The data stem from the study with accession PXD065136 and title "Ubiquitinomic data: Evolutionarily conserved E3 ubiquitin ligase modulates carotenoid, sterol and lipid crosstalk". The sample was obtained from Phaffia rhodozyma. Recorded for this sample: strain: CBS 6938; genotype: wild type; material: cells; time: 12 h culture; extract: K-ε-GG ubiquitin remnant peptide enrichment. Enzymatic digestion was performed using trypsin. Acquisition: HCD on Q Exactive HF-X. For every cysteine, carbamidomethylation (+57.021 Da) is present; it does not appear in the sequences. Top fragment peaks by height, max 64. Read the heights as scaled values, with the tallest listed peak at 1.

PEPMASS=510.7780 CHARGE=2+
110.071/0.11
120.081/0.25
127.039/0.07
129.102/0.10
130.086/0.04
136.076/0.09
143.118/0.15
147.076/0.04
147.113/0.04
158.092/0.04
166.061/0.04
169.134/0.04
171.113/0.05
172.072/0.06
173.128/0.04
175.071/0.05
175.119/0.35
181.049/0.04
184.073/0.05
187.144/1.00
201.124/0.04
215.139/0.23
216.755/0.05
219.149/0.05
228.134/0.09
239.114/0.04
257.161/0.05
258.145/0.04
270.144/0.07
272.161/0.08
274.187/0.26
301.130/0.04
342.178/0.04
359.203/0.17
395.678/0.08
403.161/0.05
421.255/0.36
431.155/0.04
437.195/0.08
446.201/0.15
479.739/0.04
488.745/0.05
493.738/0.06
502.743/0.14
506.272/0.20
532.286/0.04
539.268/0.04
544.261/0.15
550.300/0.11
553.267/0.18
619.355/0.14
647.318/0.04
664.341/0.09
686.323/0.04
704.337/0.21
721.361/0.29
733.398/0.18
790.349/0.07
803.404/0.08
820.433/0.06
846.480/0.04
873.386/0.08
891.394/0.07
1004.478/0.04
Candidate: SSLNLFPSR (prob. 99%)
Modified residues: none
Calculated monoisotopic mass: 1019.5400 Da
Matched intensity: 22%
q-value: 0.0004
Protein: Uncharacterized protein (A0A0F7SIQ2)
Residues: 766-774
Taxon: Phaffia rhodozyma
Order not shown by the fragments: P7-S8
Ions assigned: imm(F) = 120.081 | a2 = 147.076 | y1-NH3 = 158.092 | b2 = 175.071 | y1 = 175.119 | b3-H2O = 270.144 | y3-NH3 = 342.178 | y3 = 359.203 | y4 = 506.272 | y5 = 619.355 | y6 = 733.398 | y7 = 846.480